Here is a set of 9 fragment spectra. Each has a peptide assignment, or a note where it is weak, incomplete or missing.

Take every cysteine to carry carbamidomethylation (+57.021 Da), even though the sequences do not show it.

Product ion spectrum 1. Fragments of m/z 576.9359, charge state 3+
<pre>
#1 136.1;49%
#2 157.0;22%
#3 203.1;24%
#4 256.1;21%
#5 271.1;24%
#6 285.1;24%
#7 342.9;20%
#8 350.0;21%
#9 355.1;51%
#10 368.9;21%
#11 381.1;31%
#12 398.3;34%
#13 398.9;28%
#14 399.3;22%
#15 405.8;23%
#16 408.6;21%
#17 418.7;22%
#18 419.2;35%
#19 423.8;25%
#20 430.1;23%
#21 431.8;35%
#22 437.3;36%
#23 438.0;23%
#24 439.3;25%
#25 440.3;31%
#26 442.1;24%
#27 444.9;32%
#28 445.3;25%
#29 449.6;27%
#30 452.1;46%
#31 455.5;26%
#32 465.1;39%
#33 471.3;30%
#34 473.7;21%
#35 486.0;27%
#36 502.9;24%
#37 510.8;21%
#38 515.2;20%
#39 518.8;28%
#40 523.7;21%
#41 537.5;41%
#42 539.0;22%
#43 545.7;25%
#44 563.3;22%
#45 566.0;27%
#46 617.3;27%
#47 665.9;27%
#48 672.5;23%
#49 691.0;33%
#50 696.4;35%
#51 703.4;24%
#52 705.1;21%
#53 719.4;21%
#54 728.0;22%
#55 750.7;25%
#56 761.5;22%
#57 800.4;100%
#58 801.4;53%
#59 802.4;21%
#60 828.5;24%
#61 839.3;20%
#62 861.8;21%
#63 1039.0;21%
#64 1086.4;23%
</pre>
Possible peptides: no reliable match

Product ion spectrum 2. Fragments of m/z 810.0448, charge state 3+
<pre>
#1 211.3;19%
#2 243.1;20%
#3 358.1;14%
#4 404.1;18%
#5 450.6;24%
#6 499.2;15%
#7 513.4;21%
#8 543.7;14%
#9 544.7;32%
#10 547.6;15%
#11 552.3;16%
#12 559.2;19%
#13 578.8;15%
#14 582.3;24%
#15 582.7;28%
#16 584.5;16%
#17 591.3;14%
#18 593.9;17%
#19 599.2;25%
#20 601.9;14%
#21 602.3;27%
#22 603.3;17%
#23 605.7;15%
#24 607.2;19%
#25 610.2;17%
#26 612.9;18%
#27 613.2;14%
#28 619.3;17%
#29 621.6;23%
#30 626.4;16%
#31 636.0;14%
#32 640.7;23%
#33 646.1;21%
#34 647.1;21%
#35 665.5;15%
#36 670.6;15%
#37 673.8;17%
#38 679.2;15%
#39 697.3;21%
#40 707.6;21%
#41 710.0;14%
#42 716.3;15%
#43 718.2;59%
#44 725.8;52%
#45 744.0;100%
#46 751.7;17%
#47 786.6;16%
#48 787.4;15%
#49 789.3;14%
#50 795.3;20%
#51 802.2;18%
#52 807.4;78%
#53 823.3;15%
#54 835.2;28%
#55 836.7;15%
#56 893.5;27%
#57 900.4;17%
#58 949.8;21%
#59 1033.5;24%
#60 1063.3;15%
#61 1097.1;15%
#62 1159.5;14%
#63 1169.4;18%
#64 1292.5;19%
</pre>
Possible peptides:
1. DQNIENVNQNSGGNANNIQTAGR: less likely, 25%
Identified fragments: 358.1 (b3), 404.1 (y4), 582.3 (b5-H2O), 697.3 (b6-NH3), 751.7 (y15++), 795.3 (b7-H2O), 1169.4 (b10)

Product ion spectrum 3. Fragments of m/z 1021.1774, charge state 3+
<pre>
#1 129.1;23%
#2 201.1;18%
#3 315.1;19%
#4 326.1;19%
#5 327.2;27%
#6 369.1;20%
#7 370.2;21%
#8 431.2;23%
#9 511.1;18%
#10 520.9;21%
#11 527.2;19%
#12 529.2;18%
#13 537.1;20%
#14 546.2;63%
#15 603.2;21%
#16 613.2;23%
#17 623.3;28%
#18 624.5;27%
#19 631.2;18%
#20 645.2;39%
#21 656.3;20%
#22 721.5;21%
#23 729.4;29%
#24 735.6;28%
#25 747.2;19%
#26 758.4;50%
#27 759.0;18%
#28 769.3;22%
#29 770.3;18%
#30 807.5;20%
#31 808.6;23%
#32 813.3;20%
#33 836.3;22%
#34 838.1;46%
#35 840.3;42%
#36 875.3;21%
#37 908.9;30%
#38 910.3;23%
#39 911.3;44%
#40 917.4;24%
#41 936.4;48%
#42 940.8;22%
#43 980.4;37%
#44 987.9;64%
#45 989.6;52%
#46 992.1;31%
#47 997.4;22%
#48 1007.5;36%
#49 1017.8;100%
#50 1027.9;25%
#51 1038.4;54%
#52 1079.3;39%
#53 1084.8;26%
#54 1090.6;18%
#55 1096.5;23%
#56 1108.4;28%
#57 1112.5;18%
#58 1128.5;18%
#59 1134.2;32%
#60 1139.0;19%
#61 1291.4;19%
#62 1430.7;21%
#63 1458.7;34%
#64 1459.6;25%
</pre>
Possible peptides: no reliable match

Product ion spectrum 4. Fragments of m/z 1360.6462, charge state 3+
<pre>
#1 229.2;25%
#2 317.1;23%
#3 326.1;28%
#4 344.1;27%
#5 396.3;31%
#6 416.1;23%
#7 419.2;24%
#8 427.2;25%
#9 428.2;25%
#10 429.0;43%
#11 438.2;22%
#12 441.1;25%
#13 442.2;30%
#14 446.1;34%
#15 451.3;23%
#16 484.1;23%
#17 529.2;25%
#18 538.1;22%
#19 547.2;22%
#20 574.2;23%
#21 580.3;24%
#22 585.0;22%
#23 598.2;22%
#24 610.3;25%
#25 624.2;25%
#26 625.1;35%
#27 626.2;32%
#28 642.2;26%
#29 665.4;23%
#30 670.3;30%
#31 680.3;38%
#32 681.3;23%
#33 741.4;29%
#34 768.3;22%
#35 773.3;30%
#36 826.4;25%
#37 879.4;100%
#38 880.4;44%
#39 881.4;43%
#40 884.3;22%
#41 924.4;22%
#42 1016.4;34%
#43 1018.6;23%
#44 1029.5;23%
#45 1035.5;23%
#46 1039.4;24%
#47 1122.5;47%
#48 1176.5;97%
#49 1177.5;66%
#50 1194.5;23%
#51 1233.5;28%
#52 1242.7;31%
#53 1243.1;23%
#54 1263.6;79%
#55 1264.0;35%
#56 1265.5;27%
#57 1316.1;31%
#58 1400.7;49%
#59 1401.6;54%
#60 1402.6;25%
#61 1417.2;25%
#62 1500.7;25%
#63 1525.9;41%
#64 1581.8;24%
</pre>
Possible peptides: unassigned

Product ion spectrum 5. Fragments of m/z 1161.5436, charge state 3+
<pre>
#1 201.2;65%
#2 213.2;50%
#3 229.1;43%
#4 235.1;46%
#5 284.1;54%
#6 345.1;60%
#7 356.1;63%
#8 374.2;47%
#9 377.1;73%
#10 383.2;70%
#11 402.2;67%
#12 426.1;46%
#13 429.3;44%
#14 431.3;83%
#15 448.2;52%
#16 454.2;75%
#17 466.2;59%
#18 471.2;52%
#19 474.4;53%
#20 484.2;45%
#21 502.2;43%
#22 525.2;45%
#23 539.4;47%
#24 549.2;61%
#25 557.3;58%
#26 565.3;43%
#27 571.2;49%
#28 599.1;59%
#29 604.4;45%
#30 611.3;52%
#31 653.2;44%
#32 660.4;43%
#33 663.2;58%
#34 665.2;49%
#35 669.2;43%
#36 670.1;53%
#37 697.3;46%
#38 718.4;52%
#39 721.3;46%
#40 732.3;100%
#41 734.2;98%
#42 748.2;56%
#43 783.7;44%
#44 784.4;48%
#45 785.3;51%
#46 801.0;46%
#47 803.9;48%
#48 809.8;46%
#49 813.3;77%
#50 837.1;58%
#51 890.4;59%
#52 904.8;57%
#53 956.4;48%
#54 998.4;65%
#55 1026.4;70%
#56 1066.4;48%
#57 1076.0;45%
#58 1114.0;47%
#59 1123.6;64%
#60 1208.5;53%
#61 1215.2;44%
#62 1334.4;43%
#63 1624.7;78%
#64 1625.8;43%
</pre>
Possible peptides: unassigned

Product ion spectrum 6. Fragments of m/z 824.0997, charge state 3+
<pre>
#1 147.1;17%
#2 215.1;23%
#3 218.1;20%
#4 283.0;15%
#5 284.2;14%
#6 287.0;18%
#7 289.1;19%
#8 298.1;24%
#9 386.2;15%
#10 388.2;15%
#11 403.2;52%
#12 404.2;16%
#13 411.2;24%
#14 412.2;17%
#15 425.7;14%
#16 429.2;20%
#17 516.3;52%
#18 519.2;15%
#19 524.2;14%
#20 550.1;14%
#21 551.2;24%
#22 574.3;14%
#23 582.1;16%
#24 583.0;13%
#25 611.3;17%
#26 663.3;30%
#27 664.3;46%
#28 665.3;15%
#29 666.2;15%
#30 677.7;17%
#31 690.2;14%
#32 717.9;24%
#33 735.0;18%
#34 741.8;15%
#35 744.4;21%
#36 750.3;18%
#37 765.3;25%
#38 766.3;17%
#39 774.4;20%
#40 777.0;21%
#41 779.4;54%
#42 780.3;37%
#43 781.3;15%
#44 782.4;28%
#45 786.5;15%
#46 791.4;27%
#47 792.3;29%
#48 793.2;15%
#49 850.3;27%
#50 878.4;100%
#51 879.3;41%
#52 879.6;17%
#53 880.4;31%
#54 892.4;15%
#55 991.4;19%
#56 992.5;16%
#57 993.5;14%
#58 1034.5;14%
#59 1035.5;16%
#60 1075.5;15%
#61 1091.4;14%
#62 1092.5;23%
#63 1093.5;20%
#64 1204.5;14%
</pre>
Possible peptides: not identified

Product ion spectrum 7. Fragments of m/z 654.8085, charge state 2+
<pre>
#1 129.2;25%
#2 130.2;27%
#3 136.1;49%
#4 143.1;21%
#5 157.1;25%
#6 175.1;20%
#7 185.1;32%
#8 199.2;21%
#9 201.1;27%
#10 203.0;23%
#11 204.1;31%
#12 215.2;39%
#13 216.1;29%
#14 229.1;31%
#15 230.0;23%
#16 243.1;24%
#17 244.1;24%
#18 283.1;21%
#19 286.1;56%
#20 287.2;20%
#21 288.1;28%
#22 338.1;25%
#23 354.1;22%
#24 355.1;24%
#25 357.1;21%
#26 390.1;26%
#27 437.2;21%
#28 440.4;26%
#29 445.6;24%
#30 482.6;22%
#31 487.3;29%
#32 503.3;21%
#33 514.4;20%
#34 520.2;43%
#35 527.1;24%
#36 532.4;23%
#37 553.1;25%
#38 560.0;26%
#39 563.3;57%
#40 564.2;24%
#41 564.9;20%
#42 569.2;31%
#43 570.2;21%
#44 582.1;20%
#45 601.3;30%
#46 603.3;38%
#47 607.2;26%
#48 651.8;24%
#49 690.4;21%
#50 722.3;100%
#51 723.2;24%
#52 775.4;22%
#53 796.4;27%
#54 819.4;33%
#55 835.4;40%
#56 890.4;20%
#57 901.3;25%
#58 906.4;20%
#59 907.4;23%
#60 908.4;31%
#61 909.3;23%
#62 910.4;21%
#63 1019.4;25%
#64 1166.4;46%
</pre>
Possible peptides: none found

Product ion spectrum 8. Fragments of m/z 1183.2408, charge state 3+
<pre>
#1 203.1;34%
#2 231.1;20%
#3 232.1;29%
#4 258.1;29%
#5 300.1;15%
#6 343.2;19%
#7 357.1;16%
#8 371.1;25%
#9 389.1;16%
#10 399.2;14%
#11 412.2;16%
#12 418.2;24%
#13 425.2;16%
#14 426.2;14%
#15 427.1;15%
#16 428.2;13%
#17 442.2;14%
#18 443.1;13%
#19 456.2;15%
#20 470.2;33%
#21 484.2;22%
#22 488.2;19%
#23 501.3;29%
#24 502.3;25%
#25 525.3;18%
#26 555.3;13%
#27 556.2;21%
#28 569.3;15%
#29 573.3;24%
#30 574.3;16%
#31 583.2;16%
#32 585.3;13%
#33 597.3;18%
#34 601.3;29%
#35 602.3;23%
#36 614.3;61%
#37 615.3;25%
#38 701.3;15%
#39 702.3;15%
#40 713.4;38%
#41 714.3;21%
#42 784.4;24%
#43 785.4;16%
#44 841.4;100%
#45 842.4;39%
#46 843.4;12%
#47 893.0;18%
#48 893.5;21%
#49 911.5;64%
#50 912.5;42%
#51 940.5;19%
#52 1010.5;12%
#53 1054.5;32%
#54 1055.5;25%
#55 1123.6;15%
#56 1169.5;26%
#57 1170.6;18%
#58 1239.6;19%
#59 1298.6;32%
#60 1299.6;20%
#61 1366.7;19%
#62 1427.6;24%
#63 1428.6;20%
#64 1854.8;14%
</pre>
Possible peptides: no reliable match

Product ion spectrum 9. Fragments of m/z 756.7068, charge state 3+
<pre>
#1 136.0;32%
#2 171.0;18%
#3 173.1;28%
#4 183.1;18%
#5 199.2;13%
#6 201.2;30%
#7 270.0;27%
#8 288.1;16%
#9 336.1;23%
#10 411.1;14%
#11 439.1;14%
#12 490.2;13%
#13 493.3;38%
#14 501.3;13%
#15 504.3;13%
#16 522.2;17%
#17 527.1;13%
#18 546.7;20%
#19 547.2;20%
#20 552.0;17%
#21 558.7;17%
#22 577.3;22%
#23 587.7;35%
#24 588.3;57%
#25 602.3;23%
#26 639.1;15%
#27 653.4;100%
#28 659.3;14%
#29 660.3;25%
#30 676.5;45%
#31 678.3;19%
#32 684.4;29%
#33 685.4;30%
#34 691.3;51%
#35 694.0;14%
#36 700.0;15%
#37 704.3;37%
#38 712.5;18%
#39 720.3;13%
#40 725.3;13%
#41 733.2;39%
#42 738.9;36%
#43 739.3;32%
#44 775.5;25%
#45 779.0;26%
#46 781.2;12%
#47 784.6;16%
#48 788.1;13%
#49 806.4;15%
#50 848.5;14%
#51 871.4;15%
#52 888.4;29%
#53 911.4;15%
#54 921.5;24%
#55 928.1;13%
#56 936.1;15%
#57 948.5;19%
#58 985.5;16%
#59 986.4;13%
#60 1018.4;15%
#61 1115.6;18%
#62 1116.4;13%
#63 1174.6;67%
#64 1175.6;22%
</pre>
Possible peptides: none found

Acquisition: The sample analysed here came from Trichodesmium erythraeum IMS101. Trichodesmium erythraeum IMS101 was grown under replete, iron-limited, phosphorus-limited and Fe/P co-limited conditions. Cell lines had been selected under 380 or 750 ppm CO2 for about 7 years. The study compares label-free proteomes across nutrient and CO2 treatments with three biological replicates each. The sample: strain: IMS101. Proteins were digested with trypsin. Recorded on Orbitrap Fusion. Fragment m/z values are accurate only to about 0.5.